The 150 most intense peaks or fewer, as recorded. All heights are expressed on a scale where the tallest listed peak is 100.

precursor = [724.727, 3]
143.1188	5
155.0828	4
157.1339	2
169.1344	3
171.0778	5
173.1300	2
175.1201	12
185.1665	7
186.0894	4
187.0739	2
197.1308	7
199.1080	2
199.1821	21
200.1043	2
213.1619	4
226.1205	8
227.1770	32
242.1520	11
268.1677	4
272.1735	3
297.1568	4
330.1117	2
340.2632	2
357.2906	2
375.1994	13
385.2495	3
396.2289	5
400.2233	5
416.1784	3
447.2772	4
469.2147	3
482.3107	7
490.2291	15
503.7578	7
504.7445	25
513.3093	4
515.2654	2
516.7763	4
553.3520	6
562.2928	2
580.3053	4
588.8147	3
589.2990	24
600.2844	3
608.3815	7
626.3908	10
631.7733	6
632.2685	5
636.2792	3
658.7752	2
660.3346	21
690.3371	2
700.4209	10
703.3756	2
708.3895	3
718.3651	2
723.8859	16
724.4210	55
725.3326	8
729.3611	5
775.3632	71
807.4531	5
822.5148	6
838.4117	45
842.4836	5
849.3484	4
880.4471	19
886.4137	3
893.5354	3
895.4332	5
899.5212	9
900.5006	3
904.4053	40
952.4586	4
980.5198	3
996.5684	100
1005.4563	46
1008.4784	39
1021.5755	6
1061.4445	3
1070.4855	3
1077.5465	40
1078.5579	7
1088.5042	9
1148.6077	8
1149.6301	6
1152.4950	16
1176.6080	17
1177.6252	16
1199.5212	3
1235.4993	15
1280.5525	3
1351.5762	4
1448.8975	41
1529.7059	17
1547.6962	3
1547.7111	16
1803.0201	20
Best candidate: (+57.02)-SPQPARPGSAAVPGAAFAPIPR, probability 0.40
Precursor neutral mass: 2171.159 Da
Identified fragments: y1 (175.1201); y2 (272.1735); y3 (385.2495); y4 (482.3107); y5 (553.3520); y6 (700.4209); y8 (842.4836); y9 (899.5212); y10 (996.5684); y19 (1803.0201); b10²⁺ (503.7578); b11 (1077.5465); b12 (1176.6080); b12²⁺ (588.8147); y12-NH3 (1149.6301); b12-NH3²⁺ (580.3053); internal GAA (200.1043); internal PGA (226.1205); internal AAV (242.1520); internal AVP (268.1677); internal QPA (297.1568); internal PGAAFA (515.2654); b11 13C (1078.5579)

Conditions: Origin (species): Homo sapiens. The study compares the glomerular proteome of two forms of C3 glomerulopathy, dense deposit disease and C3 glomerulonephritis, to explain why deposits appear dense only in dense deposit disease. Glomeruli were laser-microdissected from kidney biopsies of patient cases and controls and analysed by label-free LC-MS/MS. Sample details: material: laser-microdissected glomeruli (FFPE kidney biopsy); clinical group: C3 glomerulonephritis. The enzyme used for digestion was trypsin.